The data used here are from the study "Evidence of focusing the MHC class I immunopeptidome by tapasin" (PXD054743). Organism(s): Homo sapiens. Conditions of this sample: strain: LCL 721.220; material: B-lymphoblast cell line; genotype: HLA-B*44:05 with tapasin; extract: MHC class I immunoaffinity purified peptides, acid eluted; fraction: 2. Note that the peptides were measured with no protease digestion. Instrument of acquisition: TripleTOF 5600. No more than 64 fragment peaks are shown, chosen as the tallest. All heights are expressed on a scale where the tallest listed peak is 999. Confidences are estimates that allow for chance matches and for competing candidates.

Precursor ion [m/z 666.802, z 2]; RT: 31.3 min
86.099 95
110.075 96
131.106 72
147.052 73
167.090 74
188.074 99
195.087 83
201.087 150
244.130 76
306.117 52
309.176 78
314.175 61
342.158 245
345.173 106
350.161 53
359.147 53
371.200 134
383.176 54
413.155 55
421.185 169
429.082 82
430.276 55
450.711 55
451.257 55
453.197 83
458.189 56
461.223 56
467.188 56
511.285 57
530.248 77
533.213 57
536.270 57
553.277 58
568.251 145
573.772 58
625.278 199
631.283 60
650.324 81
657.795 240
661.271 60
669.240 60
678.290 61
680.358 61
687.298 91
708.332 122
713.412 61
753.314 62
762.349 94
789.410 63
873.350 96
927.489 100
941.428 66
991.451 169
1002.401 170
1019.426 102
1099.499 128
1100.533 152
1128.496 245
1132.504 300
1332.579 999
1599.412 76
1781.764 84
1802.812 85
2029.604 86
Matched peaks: y(2) = 342.158, y(4) = 568.251, y(5) = 625.278, y(8) = 1019.426, y(9) = 1132.504, y(10)^2 = 631.283, b(2) = 201.087, b(3) = 314.175, b(6) = 708.332, b(7)^2 = 383.176, b(9) = 991.451, b(10) = 1128.496, y(3)-H2O = 453.197, y(7)-H2O = 873.350, y(8)-NH3 = 1002.401, prec-H2O^2 = 657.795, int EHGP = 421.185, Imm-L/I = 86.099
Assignment: AEIQEHGPEHW
How sure: 99%
Alternatives: none close
Cleavages seen: 7 of 10 | Measured neutral mass: 1331.589 Da